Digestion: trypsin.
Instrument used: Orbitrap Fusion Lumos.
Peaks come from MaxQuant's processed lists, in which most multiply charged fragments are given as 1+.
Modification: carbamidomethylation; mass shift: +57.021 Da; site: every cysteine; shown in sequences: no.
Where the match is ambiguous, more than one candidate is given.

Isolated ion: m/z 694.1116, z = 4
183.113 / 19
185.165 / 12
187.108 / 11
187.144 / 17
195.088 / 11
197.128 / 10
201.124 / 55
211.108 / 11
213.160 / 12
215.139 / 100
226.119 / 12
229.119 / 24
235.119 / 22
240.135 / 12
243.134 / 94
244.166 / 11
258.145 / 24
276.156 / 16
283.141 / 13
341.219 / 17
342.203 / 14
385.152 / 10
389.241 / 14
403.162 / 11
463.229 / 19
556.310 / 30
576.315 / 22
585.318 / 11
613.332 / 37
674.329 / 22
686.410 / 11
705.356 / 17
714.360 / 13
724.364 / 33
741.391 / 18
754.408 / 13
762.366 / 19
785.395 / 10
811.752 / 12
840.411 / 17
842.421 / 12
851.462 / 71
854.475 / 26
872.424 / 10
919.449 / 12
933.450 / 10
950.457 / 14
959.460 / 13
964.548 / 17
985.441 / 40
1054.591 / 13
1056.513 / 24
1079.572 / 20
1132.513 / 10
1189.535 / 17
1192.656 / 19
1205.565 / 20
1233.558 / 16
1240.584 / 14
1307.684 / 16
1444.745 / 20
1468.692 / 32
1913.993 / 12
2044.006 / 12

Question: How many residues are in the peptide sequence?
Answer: Residue count: 24.

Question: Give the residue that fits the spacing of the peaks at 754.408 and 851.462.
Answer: For a gap of 97.054, the match is proline (P), with residue mass 97.053.

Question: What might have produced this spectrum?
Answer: LEVSSTDKLEINHDLDLPHEVIEK
Confidence: 99%

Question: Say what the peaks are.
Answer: 215.139 -> a2; 243.134 -> b2; 258.145 -> y2-H2O; 276.156 -> y2; 342.203 -> b3; 389.241 -> y3; 463.229 -> int DLPH; 576.315 -> int PHEVI; 705.356 -> int PHEVIE; 714.360 -> y12-NH3^2; 754.408 -> y6; 842.421 -> b8-H2O; 851.462 -> y7; 964.548 -> y8; 1079.572 -> y9; 1192.656 -> y10; 1307.684 -> y11; 1444.745 -> y12; 1913.993 -> y16

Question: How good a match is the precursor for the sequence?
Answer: Calc. m/z 694.1118, error -0.3 ppm.

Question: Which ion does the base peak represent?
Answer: Identity of m/z 215.139: a2 - the first 2 residues (LE), charge 1+, minus CO.